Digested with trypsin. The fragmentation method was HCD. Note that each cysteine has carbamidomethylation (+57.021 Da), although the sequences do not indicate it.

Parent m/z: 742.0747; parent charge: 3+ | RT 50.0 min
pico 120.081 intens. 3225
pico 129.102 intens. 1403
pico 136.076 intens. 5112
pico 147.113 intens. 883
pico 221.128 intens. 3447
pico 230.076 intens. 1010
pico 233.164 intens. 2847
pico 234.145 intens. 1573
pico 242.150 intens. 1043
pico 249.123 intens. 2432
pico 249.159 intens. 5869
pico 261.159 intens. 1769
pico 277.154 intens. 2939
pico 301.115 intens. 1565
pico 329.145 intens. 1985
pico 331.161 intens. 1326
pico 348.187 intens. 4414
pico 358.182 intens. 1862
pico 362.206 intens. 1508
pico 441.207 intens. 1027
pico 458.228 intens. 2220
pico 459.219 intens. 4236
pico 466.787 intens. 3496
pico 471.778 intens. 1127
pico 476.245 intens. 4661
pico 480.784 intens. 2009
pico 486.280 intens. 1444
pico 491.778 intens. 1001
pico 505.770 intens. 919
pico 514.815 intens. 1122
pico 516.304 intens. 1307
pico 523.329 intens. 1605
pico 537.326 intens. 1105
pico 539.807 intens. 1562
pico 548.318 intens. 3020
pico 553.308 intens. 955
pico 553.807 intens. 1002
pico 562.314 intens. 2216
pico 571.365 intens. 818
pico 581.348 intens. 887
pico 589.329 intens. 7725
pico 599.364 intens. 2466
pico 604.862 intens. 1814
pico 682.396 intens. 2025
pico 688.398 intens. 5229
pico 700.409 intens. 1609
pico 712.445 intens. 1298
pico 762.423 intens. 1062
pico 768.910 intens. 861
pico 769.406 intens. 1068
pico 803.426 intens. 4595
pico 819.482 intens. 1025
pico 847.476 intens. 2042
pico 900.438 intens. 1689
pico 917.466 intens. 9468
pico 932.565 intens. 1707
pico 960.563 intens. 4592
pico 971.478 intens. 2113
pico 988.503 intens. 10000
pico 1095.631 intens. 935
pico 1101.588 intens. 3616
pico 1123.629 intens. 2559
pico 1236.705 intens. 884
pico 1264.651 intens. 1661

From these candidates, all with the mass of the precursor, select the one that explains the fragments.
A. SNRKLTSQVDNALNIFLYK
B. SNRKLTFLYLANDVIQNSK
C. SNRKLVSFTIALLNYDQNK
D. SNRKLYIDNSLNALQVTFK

Best fit: B

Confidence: 99%
Annotation: 120.081 (immonium F); 129.102 (y1-H2O); 136.076 (immonium Y); 147.113 (y1); 221.128 (int TF-CO); 230.076 (int ND); 233.164 (int FL-CO); 234.145 (y2); 242.150 (int IQ); 249.123 (int TF); 249.159 (int LY-CO); 261.159 (int FL); 277.154 (int LY); 301.115 (int AND); 329.145 (int NDV); 331.161 (y3-NH3); 348.187 (y3); 358.182 (b3); 362.206 (int LTF); 459.219 (y4-NH3); 471.778 (b8-H2O++); 476.245 (y4); 480.784 (b8++); 486.280 (b4); 553.308 (b9-H2O++); 553.807 (b9-NH3++); 562.314 (b9++); 571.365 (a5); 581.348 (b5-H2O); 589.329 (y5); 599.364 (b5); 682.396 (b6-H2O); 688.398 (y6); 700.409 (b6); 768.910 (b13++); 769.406 (b13++ isotope); 803.426 (y7); 819.482 (a7); 847.476 (b7); 900.438 (y8-NH3); 917.466 (y8); 932.565 (a8); 960.563 (b8); 971.478 (y9-NH3); 988.503 (y9); 1095.631 (a9); 1101.588 (y10); 1123.629 (b9); 1236.705 (b10); 1264.651 (y11)